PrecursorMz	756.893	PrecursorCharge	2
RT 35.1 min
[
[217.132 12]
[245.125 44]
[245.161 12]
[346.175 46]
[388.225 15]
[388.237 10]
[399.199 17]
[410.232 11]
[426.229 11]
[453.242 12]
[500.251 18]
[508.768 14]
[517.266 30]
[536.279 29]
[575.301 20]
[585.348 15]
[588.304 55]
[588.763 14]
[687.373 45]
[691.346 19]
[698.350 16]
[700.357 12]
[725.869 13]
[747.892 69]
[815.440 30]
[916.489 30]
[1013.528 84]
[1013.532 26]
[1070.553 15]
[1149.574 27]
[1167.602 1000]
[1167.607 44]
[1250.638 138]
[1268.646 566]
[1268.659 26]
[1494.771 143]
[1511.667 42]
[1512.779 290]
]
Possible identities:
1. IMTPGPTQVAENVR | 0.99
PTMs: none
Elemental formula: C64H109N19O21S
Measured neutral mass: 1511.771 Da
Order taken from the database: N12-R14
Marked peaks:
y3 +NVR 388.225
y4 +E 517.266
y5 +A 588.304
y6 +V 687.373
y7 +Q 815.440
y8 +T 916.489
y9 +P 1013.532
y10 +G 1070.553
y11 +P 1167.607
y12 +T 1268.659
y13++ +M 700.357
b3 +IMT 346.175
b5 +PG 500.251
b7 +PT 698.350
y11-H2O 1149.574
y11-H2O++ 575.301
y12-H2O 1250.638
y13-H2O++ 691.346
a2 217.132
precursor-H2O++ 747.892
precursor 1512.779
int PTQV 426.229

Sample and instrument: Peptides were produced with trypsin as the protease.